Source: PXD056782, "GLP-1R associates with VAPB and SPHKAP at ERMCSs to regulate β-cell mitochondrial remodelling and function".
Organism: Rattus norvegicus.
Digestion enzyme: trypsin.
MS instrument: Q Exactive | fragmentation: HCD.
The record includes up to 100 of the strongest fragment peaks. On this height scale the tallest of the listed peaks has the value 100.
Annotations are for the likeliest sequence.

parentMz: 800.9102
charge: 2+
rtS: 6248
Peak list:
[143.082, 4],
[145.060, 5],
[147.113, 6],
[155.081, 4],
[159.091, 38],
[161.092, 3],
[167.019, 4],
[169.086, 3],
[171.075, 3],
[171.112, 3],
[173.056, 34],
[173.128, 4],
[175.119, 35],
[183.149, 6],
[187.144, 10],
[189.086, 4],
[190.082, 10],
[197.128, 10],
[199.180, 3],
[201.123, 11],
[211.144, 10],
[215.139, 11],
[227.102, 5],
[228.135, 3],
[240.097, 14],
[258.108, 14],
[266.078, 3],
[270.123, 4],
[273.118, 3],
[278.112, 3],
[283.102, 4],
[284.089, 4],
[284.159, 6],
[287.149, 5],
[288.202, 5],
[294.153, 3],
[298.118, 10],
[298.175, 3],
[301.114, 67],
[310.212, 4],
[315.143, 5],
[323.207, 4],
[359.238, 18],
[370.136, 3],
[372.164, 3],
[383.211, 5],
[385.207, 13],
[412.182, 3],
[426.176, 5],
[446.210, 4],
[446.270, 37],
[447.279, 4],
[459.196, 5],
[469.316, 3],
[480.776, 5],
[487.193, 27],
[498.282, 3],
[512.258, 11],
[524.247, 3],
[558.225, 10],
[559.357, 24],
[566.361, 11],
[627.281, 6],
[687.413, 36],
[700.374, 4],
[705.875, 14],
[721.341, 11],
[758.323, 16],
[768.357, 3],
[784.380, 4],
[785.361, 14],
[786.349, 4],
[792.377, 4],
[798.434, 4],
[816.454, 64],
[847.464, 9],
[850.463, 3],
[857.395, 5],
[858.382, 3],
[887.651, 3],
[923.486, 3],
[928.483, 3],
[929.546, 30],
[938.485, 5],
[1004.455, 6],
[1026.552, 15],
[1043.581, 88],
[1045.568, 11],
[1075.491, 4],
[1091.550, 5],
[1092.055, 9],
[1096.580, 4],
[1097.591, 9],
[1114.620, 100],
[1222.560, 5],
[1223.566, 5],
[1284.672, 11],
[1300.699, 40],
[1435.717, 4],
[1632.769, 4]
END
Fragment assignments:
145.060	a_1+
159.091	imm. W
173.056	b_1+
173.128	internal LS-CO
175.119	y_1+
201.123	internal LS
228.135	internal NL
240.097	internal EQ-H2O
258.108	internal EQ
273.118	a_2+
283.102	b_2-H2O+
284.089	b_2-NH3+
287.149	internal QW-CO
288.202	y_2+
301.114	b_2+
315.143	internal QW
359.238	y_3+
372.164	internal WAN
446.270	y_4+
459.196	a_3+
487.193	b_3+
558.225	b_4+
559.357	y_5+
687.413	y_6+
705.875	y_12-H2O++
785.361	b_6+
816.454	y_7+
929.546	y_8+
1026.552	y_9-NH3+
1043.581	y_9+
1097.591	y_10-NH3+
1114.620	y_10+
1300.699	y_11+
Candidate sequences:
1. (+43.01)-EQWANLEQLSAIR, probability 90%
Modifications: carbamylation on the N-terminus
Chemical formula: C69H109N21O23
Theoretical neutral mass: 1599.8005 Da
Precursor mass error: +3.3 ppm
Share of listed intensity explained: 68%
Bonds covered: 12 of 12
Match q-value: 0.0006
Observed mass: 1599.806 Da
Residues whose order the peaks leave open: none